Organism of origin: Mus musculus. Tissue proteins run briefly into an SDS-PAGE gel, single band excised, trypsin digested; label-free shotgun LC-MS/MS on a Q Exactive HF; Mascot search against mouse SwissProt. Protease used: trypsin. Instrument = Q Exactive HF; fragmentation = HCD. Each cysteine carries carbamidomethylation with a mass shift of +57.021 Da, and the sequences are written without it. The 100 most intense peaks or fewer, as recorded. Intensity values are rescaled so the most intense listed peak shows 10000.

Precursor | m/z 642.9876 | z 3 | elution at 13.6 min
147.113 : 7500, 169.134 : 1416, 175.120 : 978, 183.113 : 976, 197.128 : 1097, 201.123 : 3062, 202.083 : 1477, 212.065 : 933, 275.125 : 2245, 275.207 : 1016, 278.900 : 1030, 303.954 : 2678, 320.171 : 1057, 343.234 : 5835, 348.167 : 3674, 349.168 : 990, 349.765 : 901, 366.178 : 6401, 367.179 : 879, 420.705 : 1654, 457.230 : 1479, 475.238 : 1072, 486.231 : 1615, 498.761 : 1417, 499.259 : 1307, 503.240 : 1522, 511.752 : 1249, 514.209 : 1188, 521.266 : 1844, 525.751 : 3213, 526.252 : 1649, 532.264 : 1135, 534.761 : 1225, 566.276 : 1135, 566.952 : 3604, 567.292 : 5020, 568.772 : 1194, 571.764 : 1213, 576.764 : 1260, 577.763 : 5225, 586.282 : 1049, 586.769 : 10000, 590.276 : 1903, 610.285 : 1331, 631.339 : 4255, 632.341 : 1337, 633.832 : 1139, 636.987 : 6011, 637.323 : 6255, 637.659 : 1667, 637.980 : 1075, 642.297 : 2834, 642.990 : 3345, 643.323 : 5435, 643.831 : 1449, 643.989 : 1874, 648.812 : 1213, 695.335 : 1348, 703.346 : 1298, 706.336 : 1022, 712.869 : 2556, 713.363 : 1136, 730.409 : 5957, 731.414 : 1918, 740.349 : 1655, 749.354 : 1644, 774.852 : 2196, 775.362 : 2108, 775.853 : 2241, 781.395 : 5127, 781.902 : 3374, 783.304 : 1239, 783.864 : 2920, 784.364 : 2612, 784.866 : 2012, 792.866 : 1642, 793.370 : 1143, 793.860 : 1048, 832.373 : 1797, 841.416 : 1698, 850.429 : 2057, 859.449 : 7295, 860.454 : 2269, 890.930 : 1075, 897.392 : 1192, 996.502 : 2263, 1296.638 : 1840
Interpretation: EVHHKNWHEVNSSPVK [0.99]
Modifications: none
Matched intensity: 65%
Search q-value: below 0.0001
Protein: Myomesin 2 (Myom2, Q14BI5)
Location: 751-766
Precursor neutral mass: 1925.941 Da
Order not shown by the fragments: E1-V2, N6-W7, N11-S12, P14-V15
Interpreted peaks: 147.113 is y(1), 343.234 is y(3), 730.409 is y(7), 859.449 is y(8), 996.502 is y(9), 498.761 is y(9)²⁺, 712.869 is y(12)²⁺, 781.395 is y(13)²⁺, 521.266 is y(13)³⁺, 566.952 is y(14)³⁺, 366.178 is b(3), 503.240 is b(4), 631.339 is b(5), 534.761 is b(8)²⁺, 1296.638 is b(10), 648.812 is b(10)²⁺, 749.354 is b(12)²⁺, 792.866 is b(13)²⁺, 890.930 is b(15)²⁺, 841.416 is y(14)-NH3²⁺, 348.167 is b(3)-H2O, 457.230 is b(7)-H2O²⁺, 525.751 is b(8)-H2O²⁺, 590.276 is b(9)-H2O²⁺, 740.349 is b(12)-H2O²⁺, 783.864 is b(13)-H2O²⁺, 201.123 is a(2), 475.238 is a(4), 636.987 is prec-H2O³⁺, 642.990 is prec³⁺, 169.134 is internal PV-CO, 197.128 is internal PV, 202.083 is internal NS, 275.125 is internal HH, 349.168 is b(3)-H2O+i, 367.179 is b(3)+i, 499.259 is y(9)²⁺+i, 526.252 is b(8)-H2O²⁺+i, 632.341 is b(5)+i, 637.323 is prec-H2O³⁺+i, 637.659 is prec-H2O³⁺+2i, 643.323 is prec³⁺+i, 731.414 is y(7)+i, 781.902 is y(13)²⁺+i, 784.364 is b(13)-H2O²⁺+i, 784.866 is b(13)-H2O²⁺+2i, 793.370 is b(13)²⁺+i, 860.454 is y(8)+i